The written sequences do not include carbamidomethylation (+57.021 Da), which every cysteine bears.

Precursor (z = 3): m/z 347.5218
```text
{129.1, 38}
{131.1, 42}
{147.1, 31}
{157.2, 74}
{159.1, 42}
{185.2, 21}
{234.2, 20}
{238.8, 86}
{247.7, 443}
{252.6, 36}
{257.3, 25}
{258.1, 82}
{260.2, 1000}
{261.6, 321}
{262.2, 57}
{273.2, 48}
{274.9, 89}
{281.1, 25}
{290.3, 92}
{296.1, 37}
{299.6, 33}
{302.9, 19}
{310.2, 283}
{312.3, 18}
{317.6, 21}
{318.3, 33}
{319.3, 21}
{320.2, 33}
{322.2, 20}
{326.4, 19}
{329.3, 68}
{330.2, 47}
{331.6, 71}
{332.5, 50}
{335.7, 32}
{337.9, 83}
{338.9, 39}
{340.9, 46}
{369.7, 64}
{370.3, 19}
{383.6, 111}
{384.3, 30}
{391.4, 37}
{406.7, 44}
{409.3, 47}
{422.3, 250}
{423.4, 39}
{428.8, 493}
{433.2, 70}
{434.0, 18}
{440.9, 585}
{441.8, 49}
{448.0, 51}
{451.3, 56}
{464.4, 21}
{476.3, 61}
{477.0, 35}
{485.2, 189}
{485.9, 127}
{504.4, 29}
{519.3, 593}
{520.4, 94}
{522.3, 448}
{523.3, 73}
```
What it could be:
1. AIHEAPFQK | 0.99
Monoisotopic mass: 1039.5451 Da; Matched intensity: 57%; Bond coverage: 7 of 8; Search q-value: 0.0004; Order taken from the database: H3-E4
What each peak is:
147.1,y1
185.2,b2
258.1,y2-NH3
260.2,y4++
261.6,b5++
310.2,b6++
383.6,b7++
422.3,y3
423.4,y3 iso1
428.8,y7++
451.3,b4
485.2,y8++
519.3,y4
520.4,y4 iso1
522.3,b5
523.3,b5 iso1

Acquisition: Taxon: Bacillus subtilis subsp. subtilis str. 168. Recorded for this sample: strain: 168 trp+; material: cells (intracellular proteins); extract: Lys-C digest; method: LTQ Orbitrap Elite, CID. Fragmentation mode: CID. Low-resolution MS/MS; allow 0.5 m/z on fragment masses.